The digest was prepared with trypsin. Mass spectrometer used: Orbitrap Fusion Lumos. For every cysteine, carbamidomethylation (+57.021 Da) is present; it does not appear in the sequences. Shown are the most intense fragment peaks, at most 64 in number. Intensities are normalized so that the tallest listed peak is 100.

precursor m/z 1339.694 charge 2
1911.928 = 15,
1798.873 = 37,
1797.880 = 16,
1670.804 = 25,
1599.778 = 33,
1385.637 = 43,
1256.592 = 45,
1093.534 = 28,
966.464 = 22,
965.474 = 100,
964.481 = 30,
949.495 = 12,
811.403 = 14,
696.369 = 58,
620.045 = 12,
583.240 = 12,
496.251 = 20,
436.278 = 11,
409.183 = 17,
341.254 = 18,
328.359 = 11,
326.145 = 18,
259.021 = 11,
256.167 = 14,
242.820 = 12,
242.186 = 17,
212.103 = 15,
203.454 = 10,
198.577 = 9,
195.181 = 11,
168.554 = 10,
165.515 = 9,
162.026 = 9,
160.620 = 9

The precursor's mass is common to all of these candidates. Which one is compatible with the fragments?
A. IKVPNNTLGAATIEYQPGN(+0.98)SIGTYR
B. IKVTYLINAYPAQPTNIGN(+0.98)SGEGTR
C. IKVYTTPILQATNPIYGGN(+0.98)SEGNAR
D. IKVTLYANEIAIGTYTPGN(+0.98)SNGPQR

Pick A, IKVPNNTLGAATIEYQPGN(+0.98)SIGTYR. Matches among the b and y ions: 13 for A, 2 for B, 2 for C and 2 for D.

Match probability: 0.98
Labelled peaks: 496.251 -> y4, 696.369 -> y6, 811.403 -> y7, 965.474 -> y9, 1093.534 -> y10, 1256.592 -> y11, 1385.637 -> y12, 1599.778 -> y14, 1670.804 -> y15, 1798.873 -> y17, 1911.928 -> y18, 242.186 -> b2, 341.254 -> b3, 212.103 -> int(PN), 326.145 -> int(PNN)